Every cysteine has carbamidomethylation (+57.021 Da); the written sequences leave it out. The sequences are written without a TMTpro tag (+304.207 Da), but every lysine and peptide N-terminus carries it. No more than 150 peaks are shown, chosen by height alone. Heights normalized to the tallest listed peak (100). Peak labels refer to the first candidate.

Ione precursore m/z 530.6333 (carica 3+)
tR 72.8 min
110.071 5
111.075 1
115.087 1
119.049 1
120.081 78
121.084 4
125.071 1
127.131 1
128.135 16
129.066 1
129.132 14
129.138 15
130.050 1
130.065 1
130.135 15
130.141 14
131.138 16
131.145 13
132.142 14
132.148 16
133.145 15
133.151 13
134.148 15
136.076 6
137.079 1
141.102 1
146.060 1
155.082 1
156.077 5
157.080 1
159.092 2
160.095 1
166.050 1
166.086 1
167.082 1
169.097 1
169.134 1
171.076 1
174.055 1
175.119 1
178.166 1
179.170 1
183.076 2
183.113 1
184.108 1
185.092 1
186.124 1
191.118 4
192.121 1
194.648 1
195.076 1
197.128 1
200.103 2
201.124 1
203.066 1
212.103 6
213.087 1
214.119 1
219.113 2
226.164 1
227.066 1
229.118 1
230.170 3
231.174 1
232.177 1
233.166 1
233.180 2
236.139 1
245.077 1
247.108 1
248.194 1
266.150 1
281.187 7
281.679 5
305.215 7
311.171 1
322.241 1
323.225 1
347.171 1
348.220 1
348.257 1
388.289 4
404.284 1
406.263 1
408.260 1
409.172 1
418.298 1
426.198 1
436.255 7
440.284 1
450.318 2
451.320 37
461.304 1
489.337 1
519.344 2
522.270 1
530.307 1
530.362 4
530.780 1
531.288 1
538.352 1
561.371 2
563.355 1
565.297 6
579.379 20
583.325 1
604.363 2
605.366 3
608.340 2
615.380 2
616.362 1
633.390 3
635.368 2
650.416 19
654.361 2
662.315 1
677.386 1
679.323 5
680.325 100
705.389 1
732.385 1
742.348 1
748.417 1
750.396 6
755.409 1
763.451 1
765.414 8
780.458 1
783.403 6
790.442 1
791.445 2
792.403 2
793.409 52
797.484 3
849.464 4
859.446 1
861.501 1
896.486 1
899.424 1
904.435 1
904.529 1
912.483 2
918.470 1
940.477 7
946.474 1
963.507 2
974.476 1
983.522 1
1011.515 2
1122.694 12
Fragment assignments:
451.320 → y1+
226.164 → y1++
579.379 → y2+
650.416 → y3+
797.484 → y4+
436.255 → b1+
565.297 → b2+
680.325 → b3+
793.409 → b4+
940.477 → b5+
1011.515 → b6+
561.371 → y2-H2O+
281.679 → y2-NH3++
633.390 → y3-NH3+
780.458 → y4-NH3+
662.315 → b3-H2O+
408.260 → a1+
765.414 → a4+
912.483 → a5+
983.522 → a6+
191.118 → internal FA-CO
200.103 → internal AQ
201.124 → internal DI-CO
219.113 → internal FA
227.066 → internal ED-H2O
229.118 → internal DI
245.077 → internal ED
347.171 → internal FAQ
120.081 → F immonium
305.215 → whole tag
127.131 → reporter ion
128.135 → reporter ion
129.132 → reporter ion
129.138 → reporter ion
130.135 → reporter ion
130.141 → reporter ion
131.138 → reporter ion
131.145 → reporter ion
132.142 → reporter ion
132.148 → reporter ion
133.145 → reporter ion
133.151 → reporter ion
134.148 → reporter ion
121.084 → F immonium iso1
192.121 → internal FA-CO iso1
Best match: MEDIFAQK
Assignment confidence: 0.99
Error: +0.0 ppm; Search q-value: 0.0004; From protein: 1-phosphatidylinositol 3-phosphate 5-kinase (Pikfyve, A0A8I5YBG1); Species: Rattus norvegicus; Order not shown by the fragments: none

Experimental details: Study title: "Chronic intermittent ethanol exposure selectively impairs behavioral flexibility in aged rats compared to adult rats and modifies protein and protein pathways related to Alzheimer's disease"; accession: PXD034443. The sample was sourced from Rattus norvegicus. The sample: material: hippocampus; time: aged (70 weeks old at start); tmt mix: ethanol gavage and water gavage rats; fraction: 6. The digesting enzyme was trypsin. The instrument in this experiment was Q Exactive HF.